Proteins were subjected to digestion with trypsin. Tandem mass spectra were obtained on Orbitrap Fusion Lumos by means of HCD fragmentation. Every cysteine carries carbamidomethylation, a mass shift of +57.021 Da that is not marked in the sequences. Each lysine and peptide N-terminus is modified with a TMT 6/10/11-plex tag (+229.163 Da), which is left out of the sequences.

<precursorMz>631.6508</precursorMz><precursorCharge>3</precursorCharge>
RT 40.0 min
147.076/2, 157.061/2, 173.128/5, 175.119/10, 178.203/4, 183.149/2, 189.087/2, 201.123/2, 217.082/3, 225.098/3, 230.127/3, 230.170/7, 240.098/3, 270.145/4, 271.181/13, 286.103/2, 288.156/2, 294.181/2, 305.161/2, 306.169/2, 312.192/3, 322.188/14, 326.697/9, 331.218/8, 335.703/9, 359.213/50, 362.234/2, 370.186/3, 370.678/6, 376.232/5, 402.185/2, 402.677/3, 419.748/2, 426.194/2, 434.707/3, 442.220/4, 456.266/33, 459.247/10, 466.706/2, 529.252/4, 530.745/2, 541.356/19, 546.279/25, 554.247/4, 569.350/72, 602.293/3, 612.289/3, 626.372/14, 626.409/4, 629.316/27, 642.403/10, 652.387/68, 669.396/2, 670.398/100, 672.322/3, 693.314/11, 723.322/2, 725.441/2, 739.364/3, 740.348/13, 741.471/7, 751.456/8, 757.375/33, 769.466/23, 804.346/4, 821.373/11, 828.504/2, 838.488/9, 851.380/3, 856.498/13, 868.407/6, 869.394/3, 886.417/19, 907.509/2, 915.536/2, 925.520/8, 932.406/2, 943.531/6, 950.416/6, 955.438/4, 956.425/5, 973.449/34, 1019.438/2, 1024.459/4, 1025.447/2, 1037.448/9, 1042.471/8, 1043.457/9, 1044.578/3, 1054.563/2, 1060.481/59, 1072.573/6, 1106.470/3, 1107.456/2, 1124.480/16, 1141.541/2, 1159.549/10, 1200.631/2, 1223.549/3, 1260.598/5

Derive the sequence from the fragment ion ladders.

The precursor appears at m/z 631.6508 with charge 3+; its neutral mass is 1891.931 Da.

y ions: C-terminus first, starting mass water plus a proton (19.018):
y1 175.119: +156.101 = R
y2 322.188: +147.069 = F
y3 459.247: +137.059 = H
y4 546.279: +87.032 = S
y5 693.314: +147.035 = M(+15.99)
y6 821.373: +128.059 = Q
y7 950.416: +129.043 = E
y8 1037.448: +87.032 = S
y9 1124.480: +87.032 = S
y10 1223.549: +99.069 = V
The gap from the last y ion to the whole peptide (MH+) is 669.39, which corresponds to residues left unassigned

b ladder from the N-terminus, baseline proton = 1.007:
b1 359.213: +358.206 = E with the terminal +229.16
b2 456.266: +97.053 = P
b3 569.350: +113.084 = L/I
b4 670.398: +101.048 = T
b5 769.466: +99.068 = V
b6 856.498: +87.032 = S
b7 943.531: +87.033 = S
b8 1072.573: +129.042 = E
b9 1200.631: +128.058 = Q

The spectrum is assigned to EPITVSSEQM[+15.9949]SHFR, calculated mass 1891.930 Da. Note that the steps do not separate L from I.

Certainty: confident
Explained peaks:
- y1, 175.12
- y2, 322.19
- y3, 459.25
- y3++, 230.13
- y4, 546.28
- y5, 693.31
- y6, 821.37
- y7, 950.42
- y8, 1037.45
- y9, 1124.48
- y10, 1223.55
- b1, 359.21
- b2, 456.27
- b3, 569.35
- b4, 670.40
- b5, 769.47
- b6, 856.50
- b7, 943.53
- b8, 1072.57
- b9, 1200.63
- y2-NH3, 305.16
- y3-NH3, 442.22
- y4-NH3, 529.25
- y5-CH4SO, 629.32
- y6-CH4SO, 757.38
- y6-NH3, 804.35
- y6-H2O++, 402.19
- y6-NH3++, 402.68
- y7-CH4SO, 886.42
- y7-H2O, 932.41
- y7-H2O++, 466.71
- y8-CH4SO, 973.45
- y8-H2O, 1019.44
- y9-CH4SO, 1060.48
- y9-H2O, 1106.47
- y9-NH3, 1107.46
- y10-CH4SO, 1159.55
- y11-CH4SO, 1260.60
- b4-H2O, 652.39
- b5-H2O, 751.46
- b6-H2O, 838.49
- b7-H2O, 925.52
- b8-H2O, 1054.56
- a1, 331.22
- a3, 541.36
- a4, 642.40
- a5, 741.47
- a6, 828.50
- a7, 915.54
- a8, 1044.58
- internal TV-CO, 173.13
- internal SE-CO, 189.09
- internal TV, 201.12
- internal SE, 217.08
- internal SH, 225.10
- internal TVS-H2O, 270.15
- internal TVS, 288.16
- internal PIT-H2O, 294.18
- internal PIT, 312.19
- cleaved tag, 230.17